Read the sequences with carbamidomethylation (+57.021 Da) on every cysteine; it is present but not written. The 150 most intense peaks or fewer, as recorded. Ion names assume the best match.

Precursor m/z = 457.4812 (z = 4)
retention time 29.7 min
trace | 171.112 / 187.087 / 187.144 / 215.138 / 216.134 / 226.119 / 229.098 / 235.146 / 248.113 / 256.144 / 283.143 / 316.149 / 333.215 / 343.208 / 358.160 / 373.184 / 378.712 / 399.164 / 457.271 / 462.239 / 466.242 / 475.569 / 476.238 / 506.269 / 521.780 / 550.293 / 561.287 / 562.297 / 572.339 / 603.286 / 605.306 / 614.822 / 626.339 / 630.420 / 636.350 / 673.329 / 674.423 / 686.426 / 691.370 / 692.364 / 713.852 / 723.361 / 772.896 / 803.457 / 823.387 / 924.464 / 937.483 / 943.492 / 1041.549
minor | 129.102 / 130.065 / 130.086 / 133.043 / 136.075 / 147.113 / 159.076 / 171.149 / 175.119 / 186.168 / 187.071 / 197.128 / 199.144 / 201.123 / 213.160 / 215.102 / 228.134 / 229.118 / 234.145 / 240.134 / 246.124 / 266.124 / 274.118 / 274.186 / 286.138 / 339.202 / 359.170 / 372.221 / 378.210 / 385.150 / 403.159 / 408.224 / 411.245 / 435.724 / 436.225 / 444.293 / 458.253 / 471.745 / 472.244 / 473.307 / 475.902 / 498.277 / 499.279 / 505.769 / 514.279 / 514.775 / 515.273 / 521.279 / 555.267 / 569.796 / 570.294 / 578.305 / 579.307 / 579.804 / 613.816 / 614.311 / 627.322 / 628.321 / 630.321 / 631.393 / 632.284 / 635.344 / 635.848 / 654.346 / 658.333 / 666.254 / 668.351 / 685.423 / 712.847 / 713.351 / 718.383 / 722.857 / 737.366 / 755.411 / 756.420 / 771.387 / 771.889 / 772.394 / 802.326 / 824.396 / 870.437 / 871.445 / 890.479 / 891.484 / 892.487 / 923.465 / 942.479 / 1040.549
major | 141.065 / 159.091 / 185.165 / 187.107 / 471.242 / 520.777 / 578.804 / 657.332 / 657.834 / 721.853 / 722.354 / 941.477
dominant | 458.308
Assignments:
- 657.332: y11(2+)
- 721.853: y12(2+)
- 471.242: y8(2+)
- 520.777: y9(2+)
- 722.354: y12(2+) isotope
- 159.091: imm(W)
- 657.834: y11(2+) isotope
- 941.477: y8
- 627.322: y5
- 187.071: b2
- 471.745: y8(2+) isotope
- 175.119: y1
- 498.277: y4
- 521.279: y9(2+) isotope
- 942.479: y8 isotope
- 870.437: y7
- 159.076: a2
- 755.411: y6
- 771.387: y13(2+)
- 286.138: b3
- 435.724: y7(2+)
- 378.210: y6(2+)
- 771.889: y13(2+) isotope
- 722.857: y12(2+) 2nd isotope
- 658.333: y11(2+) 2nd isotope
- 713.351: y12-18(2+) isotope
- 613.816: y10(2+)
- 385.150: internal-ESW-18
- 712.847: y12-18(2+)
- 1040.549: y9
- 772.394: y13(2+) 2nd isotope
- 472.244: y8(2+) 2nd isotope
- 871.445: y7 isotope
- 628.321: y5 isotope
- 403.159: internal-ESW
- 274.186: y2
- 499.279: y4 isotope
- 756.420: y6 isotope
- 436.225: y7(2+) isotope
- 411.245: y3
- 923.465: y8-18
- 1041.549: y9 isotope
- 378.712: y6(2+) isotope
- 605.306: y10-17(2+)
- 521.780: y9(2+) 2nd isotope
- 723.361: y12(2+) 3rd isotope
- 772.896: y13(2+) 3rd isotope
- 924.464: y8-18 isotope
- 373.184: internal-SWV
- 316.149: internal-VES
- 462.239: y8-18(2+)
- 713.852: y12-18(2+) 2nd isotope
Candidate: ADVVESWVADKESHVR, 99%
PTMs: none; Formula: C79H123N23O27; Mass error: -0.1 ppm; Matched intensity: 43%; Backbone bonds with an ion: 14 of 15; Source protein: Spectrin alpha chain (NEZAVI_LOCUS11186, A0A9P0HHY6); Protein positions: 1932-1947; Observed mass: 1825.896 Da

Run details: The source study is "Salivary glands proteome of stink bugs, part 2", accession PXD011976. The sample originates from Nezara viridula. Recorded for this sample: material: salivary glands; sex and stage: mature female; extract: soluble protein extract, trypsin digest. Digestion was done with trypsin. MS/MS acquired on Q Exactive Plus.